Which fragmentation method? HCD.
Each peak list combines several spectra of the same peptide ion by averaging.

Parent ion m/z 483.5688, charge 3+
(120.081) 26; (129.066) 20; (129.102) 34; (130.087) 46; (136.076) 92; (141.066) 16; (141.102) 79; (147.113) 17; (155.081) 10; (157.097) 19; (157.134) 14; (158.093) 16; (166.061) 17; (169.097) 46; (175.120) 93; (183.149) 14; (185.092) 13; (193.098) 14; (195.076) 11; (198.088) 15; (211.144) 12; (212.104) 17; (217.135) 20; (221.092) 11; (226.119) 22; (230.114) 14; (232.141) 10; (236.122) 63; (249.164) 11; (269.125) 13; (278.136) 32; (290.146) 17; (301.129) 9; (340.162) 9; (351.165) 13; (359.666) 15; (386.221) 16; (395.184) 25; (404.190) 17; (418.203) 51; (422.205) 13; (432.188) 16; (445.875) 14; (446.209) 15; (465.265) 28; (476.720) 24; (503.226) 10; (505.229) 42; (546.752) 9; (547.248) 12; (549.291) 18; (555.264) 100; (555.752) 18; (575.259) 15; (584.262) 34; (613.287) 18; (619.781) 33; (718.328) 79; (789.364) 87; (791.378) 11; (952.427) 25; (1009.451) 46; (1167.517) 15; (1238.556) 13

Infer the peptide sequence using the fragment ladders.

With a charge of 3+, the precursor at m/z 483.5688 amounts to 1447.685 Da as a neutral molecule.

Beginning at water plus a proton (19.018), read the y ions from the C-terminus:
y1 175.120: +156.102 = R
y2 290.146: +115.026 = D
y3 418.203: +128.057 = Q
y4 555.264: +137.061 = H
y5 718.328: +163.064 = Y
y6 789.364: +71.036 = A
y7 952.427: +163.063 = Y
y8 1009.451: +57.024 = G
y10 1167.517: +158.066 = a gap that could be A + S, or G + T
y11 1238.556: +71.039 = A
Going from the last y ion to the whole peptide (MH+): 210.14 = a gap that could be L/I + P

Combined: [210.14]A[158.066]GYAYHQDR. These steps give only the mass of each gap.

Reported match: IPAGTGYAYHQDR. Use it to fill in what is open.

IP weighs 210.137, for the gap of 210.14.
GT weighs 158.069, for the gap of 158.066.
Peptide mass: 1447.684 Da (calculated).

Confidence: 99%
Peaks accounted for: [(129.066, "internal AG"), (136.076, "imm Y"), (141.102, "internal PA-CO"), (158.093, "y1-NH3"), (169.097, "internal PA"), (175.120, "y1"), (183.149, "a2"), (193.098, "internal GY-CO"), (211.144, "b2"), (212.104, "internal AGT-H2O"), (221.092, "internal GY"), (226.119, "internal PAG"), (230.114, "internal AGT"), (278.136, "y4++"), (290.146, "y2"), (301.129, "internal YH"), (359.666, "y5++"), (395.184, "y6++"), (418.203, "y3"), (445.875, "y12+++"), (446.209, "y12+++ M+1"), (476.720, "y7++"), (505.229, "y8++"), (546.752, "y9-H2O++"), (547.248, "internal PAGTGY"), (555.264, "y4"), (555.752, "y9++"), (575.259, "y10-H2O++"), (584.262, "y10++"), (619.781, "y11++"), (718.328, "y5"), (789.364, "y6"), (952.427, "y7"), (1009.451, "y8"), (1167.517, "y10"), (1238.556, "y11")]